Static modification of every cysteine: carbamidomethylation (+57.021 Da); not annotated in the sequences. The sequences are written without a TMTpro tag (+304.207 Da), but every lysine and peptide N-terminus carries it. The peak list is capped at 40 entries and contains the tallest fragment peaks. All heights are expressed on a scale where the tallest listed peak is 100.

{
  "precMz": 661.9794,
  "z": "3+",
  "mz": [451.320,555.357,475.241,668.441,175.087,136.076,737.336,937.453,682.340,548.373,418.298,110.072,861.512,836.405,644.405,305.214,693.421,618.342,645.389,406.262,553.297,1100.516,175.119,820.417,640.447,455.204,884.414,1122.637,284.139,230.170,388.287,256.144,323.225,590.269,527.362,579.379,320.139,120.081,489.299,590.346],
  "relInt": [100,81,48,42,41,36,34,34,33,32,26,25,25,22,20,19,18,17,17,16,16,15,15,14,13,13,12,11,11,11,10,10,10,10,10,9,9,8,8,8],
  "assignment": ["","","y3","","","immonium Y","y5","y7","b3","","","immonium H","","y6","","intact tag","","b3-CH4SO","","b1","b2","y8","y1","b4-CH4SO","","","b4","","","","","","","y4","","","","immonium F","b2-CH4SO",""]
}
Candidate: TM[Oxidation]EW[Oxidation]YTVFDHYR
Certainty: 90%
Formula: C85[13C]7H127N19[15N]2O26S
Calculated monoisotopic mass: 1982.9157 Da
Error: +0.3 ppm
Cleavages seen: 10 of 11
Protein's organism: Python bivittatus
Observed mass: 1982.916 Da
Order not fixed by the main ion series: H10-Y11

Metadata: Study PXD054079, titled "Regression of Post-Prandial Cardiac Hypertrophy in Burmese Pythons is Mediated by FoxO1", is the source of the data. Source organism: Python bivittatus. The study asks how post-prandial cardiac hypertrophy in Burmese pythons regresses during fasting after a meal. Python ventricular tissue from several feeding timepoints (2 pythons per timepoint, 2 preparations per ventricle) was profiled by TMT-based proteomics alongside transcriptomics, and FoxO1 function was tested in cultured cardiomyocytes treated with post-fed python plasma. Conditions of this sample: material: heart ventricle tissue; mixed: pooled feeding timepoints (TMT multiplex). Proteolytic enzyme: trypsin. Spectrometer: Q Exactive HF-X. Processing: isotope clusters collapsed and converted to charge 1; other peaks left as measured.